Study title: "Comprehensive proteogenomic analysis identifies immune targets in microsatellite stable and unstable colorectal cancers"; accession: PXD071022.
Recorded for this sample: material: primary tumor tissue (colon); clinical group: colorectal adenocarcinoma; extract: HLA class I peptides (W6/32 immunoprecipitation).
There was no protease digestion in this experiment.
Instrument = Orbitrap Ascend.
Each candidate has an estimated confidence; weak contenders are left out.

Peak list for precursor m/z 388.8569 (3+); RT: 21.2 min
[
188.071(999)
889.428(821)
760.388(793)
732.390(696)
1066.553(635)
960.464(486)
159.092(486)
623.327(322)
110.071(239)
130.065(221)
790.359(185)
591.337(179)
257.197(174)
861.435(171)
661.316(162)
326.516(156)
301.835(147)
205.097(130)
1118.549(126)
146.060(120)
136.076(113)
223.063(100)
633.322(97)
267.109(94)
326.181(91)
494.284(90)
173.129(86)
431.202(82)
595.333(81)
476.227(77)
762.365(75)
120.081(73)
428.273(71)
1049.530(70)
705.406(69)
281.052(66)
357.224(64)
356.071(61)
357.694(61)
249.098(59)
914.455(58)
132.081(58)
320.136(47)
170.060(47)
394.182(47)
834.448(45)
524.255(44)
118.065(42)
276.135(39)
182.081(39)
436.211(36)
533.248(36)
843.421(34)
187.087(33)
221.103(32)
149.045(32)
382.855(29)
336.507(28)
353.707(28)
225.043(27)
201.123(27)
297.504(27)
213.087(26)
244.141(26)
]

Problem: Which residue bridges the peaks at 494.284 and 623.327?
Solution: Difference 129.043, in line with glutamate (E) (residue mass 129.043).

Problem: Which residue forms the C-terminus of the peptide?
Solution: Tryptophan [W].

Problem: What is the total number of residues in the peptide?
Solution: 9 residues.

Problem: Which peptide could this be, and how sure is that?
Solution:
1) VTRHEHEAW, probability 99%

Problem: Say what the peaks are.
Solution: H immonium at 110.071, W immonium at 159.092, a2 at 173.129, y1-H2O at 187.087, b2 at 201.123, y1 at 205.097, y2 at 276.135, b3 at 357.224, prec-H2O+++ at 382.855, b7-H2O++ at 436.211, b4 at 494.284, internal TRHE at 524.255, y8++ at 533.248, a5 at 595.333, b5 at 623.327, a6 at 732.390, b6 at 760.388, a7 at 861.435, b7 at 889.428, b8 at 960.464

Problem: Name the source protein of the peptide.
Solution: NBAS subunit of NRZ tethering complex (NBAS, A2RRP1), residues 1613 to 1621.